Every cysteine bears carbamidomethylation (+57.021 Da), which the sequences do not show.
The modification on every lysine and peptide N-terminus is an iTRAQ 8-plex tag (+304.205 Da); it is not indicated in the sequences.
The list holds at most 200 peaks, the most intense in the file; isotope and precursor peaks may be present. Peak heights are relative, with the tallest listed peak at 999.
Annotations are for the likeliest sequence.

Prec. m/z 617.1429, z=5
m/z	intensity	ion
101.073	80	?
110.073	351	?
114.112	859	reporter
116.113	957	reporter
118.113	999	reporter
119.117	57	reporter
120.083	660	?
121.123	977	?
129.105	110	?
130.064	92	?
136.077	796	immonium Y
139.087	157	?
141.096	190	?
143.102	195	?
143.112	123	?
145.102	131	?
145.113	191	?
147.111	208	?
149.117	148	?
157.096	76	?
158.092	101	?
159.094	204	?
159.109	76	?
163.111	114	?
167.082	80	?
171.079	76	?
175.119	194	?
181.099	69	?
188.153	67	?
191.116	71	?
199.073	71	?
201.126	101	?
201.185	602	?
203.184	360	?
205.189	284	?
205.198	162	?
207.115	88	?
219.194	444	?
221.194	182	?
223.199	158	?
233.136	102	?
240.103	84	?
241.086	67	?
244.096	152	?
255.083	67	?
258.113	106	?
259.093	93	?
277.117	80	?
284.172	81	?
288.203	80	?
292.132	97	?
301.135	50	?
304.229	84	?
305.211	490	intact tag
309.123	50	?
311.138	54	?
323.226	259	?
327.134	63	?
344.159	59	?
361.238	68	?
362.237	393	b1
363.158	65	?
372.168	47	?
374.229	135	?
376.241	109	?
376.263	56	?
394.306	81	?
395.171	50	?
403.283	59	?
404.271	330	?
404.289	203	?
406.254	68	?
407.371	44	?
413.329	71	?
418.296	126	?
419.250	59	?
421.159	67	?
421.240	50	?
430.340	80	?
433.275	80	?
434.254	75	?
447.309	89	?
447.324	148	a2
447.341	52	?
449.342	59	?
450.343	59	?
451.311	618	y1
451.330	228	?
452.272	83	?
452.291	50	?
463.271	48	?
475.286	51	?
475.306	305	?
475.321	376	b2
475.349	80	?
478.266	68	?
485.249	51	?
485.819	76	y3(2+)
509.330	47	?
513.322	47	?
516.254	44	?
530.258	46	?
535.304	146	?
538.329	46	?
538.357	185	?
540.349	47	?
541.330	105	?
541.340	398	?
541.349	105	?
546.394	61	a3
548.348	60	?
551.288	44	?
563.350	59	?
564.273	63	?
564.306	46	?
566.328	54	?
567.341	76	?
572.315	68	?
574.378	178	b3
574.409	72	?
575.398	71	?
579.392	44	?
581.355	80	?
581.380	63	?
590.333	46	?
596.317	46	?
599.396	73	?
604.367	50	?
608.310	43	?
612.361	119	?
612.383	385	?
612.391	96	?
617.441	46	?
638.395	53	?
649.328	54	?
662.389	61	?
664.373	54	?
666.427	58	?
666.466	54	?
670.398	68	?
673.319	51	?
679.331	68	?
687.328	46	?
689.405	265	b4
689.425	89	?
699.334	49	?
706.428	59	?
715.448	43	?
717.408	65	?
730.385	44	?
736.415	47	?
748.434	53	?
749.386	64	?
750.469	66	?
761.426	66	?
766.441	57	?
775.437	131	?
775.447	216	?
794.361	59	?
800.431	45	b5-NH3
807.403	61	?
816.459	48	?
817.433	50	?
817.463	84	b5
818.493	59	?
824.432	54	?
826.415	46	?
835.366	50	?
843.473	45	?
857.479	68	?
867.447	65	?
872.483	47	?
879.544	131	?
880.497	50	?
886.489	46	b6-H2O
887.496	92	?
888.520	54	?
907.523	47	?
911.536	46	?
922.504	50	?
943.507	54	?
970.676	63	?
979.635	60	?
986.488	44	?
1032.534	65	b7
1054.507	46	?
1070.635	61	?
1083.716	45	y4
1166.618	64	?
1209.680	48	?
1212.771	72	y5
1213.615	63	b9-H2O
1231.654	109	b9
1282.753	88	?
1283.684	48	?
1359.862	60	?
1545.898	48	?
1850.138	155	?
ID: GIVDQSQQAYQEAFEISKK
ID confidence: highly likely
Alternative assignments: none in contention
Modified residues: only the fixed ones; Elemental formula: C116[13C]21H221N34[15N]3O42; Mass error: -4.2 ppm; Intensity explained: 27%; From protein: 14-3-3 domain-containing protein (YWHAZ, A0ABI7YC41); Protein positions: 139-157; Measured neutral mass: 3080.678 Da; Order not fixed by the main ion series: S6-Q7, Q8-A9, Y10-F14, S17-K18

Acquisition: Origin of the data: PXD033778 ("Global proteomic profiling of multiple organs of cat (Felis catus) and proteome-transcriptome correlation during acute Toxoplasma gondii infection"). Species of origin: Felis catus. Sample details: time: 7 days post-infection. enzyme=trypsin. The data come from TripleTOF 5600.